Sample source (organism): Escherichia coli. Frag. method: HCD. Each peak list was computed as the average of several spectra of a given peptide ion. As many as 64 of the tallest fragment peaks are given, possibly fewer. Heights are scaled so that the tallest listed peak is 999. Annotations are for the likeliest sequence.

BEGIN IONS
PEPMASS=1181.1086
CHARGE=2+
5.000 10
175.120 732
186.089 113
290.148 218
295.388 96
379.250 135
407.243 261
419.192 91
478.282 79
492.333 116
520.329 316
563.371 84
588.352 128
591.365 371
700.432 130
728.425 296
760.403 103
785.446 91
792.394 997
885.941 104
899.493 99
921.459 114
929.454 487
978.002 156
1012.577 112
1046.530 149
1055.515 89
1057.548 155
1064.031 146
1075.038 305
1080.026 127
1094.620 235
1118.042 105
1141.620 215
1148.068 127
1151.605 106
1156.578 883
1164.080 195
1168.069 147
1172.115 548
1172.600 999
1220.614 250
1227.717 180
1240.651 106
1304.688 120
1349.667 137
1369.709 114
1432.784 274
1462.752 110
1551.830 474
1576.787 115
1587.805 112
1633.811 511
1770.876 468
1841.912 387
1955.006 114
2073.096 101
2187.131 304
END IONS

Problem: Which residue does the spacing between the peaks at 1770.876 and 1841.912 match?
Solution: Measured gap 71.036 versus residue mass 71.037: a match to alanine (A).

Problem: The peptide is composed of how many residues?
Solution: Its length is 20 residues.

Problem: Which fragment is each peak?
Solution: 175.120 [y1], 290.148 [y2], 419.192 [y3], 792.394 [y6], 929.454 [y7], 1057.548 [y8], 1220.614 [y9], 1349.667 [y10], 1462.752 [y11], 1576.787 [y12], 1633.811 [y13], 1770.876 [y14], 885.941 [y14²⁺], 1841.912 [y15], 921.459 [y15²⁺], 1955.006 [y16], 978.002 [y16²⁺], 1046.530 [y17²⁺], 1075.038 [y18²⁺], 407.243 [b4], 520.329 [b5], 591.365 [b6], 728.425 [b7], 785.446 [b8], 899.493 [b9], 1012.577 [b10], 1141.620 [b11], 1304.688 [b12], 1432.784 [b13], 2187.131 [b19], 1551.830 [b14-H2O], 379.250 [a4], 492.333 [a5], 563.371 [a6], 700.432 [a7], 1172.115 [parent-H2O²⁺], 1172.600 [parent-NH3²⁺]

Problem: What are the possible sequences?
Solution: VIGHLAHGNLEYKHPYLEDR
Conf.: 99%
Could also be: none

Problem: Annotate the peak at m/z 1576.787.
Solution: The peak at m/z 1576.787 comes from y12, that is, the last 12 residues (NLEYKHPYLEDR), charge 1+.

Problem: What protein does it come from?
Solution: ATP synthase gamma chain (atpG, P0ABA6), residues 52 to 71.